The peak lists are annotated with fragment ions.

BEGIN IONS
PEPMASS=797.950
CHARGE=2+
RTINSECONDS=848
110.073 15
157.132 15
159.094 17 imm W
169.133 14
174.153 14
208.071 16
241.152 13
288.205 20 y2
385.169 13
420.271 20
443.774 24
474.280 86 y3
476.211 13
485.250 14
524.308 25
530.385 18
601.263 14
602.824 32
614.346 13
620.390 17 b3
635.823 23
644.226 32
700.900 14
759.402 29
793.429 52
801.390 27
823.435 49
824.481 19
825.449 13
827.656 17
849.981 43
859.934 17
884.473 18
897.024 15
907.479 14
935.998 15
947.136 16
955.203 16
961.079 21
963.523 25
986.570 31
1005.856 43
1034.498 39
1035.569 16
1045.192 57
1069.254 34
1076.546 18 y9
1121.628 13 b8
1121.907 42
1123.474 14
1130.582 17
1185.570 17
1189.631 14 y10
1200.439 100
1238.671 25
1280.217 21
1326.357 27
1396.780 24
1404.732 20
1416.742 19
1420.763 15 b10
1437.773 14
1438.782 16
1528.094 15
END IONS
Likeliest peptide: (+304.21)-TLTLAMADWLR
Confidence in the match: 65%
Also possible: -
Measured neutral mass: 1593.885 Da

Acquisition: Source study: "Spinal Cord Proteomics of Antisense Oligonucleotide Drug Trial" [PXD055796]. The sample is from Homo sapiens. Sample conditions: run type: fraction series; material: spinal cord tissue; extract: high-pH reversed-phase peptide fraction; fraction: 28. Protease for the digest: trypsin. The fragmentation method was HCD, and the measurements were made on Orbitrap Astral.